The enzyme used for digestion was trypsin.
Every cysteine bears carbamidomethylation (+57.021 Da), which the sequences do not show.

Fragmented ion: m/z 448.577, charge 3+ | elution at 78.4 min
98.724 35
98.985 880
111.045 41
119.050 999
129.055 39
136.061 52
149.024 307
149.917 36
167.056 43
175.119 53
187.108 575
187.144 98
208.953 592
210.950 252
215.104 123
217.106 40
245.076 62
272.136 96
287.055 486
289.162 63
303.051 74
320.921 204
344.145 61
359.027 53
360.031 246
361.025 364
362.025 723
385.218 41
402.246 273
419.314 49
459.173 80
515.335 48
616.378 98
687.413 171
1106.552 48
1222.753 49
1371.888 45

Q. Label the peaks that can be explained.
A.
m/z 175.119: y1
m/z 187.108: a2
m/z 215.104: b2
m/z 272.136: y2-NH3
m/z 289.162: y2
m/z 344.145: b3
m/z 385.218: y3-NH3
m/z 402.246: y3
m/z 459.173: b4
m/z 515.335: y4
m/z 616.378: y5
m/z 687.413: y6

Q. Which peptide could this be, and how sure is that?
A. {"DVEDVVATILNR": "99%"}

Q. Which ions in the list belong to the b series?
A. b2, b3 and b4.

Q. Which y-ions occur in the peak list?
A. y1, y2, y3, y4, y5 and y6.

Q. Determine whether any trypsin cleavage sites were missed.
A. No missed cleavages.